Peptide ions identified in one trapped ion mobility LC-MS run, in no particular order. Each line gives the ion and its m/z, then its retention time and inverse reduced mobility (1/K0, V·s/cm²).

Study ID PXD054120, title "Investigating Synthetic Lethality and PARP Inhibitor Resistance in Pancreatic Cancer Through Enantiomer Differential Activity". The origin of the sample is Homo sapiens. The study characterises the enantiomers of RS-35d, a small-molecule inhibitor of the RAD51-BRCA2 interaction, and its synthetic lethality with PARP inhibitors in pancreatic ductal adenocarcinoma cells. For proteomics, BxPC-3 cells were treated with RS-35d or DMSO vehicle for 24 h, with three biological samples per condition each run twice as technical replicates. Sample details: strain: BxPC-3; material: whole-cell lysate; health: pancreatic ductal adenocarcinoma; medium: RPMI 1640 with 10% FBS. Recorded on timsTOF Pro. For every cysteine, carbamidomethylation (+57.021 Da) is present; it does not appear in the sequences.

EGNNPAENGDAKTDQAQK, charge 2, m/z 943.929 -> 1/K0 1.066, RT 11.6 min
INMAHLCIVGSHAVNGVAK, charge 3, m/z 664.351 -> 1/K0 0.978, RT 30.0 min
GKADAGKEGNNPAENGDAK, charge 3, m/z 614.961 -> 1/K0 0.820, RT 7.4 min
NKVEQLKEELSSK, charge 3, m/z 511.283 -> 1/K0 0.795, RT 22.2 min
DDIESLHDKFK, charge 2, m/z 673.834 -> 1/K0 0.979, RT 21.3 min
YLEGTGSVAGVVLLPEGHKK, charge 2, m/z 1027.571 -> 1/K0 1.326, RT 33.6 min
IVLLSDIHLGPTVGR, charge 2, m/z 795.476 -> 1/K0 1.119, RT 43.0 min
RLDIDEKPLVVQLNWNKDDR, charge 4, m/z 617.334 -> 1/K0 0.919, RT 36.3 min
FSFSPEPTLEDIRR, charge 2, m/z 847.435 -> 1/K0 1.091, RT 37.5 min
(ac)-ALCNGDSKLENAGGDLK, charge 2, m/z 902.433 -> 1/K0 1.136, RT 29.9 min
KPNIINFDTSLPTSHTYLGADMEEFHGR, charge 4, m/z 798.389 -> 1/K0 1.018, RT 40.3 min
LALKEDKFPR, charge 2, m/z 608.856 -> 1/K0 0.932, RT 20.6 min
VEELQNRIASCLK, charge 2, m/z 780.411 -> 1/K0 1.028, RT 12.4 min
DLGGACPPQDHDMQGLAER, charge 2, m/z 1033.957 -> 1/K0 1.172, RT 27.4 min
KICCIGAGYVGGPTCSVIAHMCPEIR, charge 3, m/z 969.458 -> 1/K0 1.049, RT 38.4 min
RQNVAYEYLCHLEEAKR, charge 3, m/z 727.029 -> 1/K0 0.947, RT 30.5 min
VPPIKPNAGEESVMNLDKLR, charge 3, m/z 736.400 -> 1/K0 1.042, RT 33.5 min
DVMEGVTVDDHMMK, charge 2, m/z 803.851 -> 1/K0 1.079, RT 32.1 min
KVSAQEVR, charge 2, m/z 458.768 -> 1/K0 0.810, RT 10.1 min
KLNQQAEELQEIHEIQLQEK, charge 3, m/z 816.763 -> 1/K0 1.039, RT 31.2 min
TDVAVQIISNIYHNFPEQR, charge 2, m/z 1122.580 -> 1/K0 1.317, RT 51.9 min
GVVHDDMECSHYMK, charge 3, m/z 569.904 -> 1/K0 0.846, RT 19.0 min
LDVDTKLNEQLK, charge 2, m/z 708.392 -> 1/K0 1.040, RT 35.5 min
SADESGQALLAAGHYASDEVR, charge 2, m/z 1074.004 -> 1/K0 1.207, RT 33.1 min
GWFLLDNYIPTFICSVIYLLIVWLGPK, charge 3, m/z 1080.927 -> 1/K0 1.213, RT 59.1 min
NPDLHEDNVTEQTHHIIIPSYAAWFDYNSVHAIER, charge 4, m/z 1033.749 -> 1/K0 1.187, RT 43.4 min
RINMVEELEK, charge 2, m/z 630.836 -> 1/K0 0.933, RT 26.4 min
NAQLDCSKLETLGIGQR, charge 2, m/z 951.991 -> 1/K0 1.160, RT 32.6 min
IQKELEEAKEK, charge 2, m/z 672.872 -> 1/K0 0.995, RT 12.4 min
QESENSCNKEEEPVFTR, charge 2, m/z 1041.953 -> 1/K0 1.133, RT 19.4 min
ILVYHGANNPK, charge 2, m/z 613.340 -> 1/K0 0.971, RT 16.7 min
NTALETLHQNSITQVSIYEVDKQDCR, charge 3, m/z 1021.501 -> 1/K0 1.079, RT 35.6 min
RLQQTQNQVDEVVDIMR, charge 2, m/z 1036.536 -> 1/K0 1.181, RT 35.7 min
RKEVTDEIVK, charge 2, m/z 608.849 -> 1/K0 0.912, RT 14.0 min
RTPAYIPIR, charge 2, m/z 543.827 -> 1/K0 0.866, RT 23.1 min
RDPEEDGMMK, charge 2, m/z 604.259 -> 1/K0 0.870, RT 14.9 min
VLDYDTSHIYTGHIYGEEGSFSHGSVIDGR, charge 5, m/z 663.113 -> 1/K0 0.973, RT 35.6 min
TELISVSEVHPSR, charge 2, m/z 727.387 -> 1/K0 1.038, RT 27.0 min
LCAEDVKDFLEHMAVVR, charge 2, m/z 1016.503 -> 1/K0 1.227, RT 49.9 min
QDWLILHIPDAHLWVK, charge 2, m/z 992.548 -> 1/K0 1.193, RT 50.6 min
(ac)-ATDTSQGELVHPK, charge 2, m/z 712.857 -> 1/K0 1.033, RT 22.0 min
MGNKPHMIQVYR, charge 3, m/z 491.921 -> 1/K0 0.824, RT 18.9 min
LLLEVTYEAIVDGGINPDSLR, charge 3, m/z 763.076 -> 1/K0 1.041, RT 58.9 min
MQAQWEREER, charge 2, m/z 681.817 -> 1/K0 0.954, RT 16.7 min
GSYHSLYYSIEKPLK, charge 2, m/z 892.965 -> 1/K0 1.154, RT 28.3 min
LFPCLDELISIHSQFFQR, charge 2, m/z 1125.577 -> 1/K0 1.301, RT 56.4 min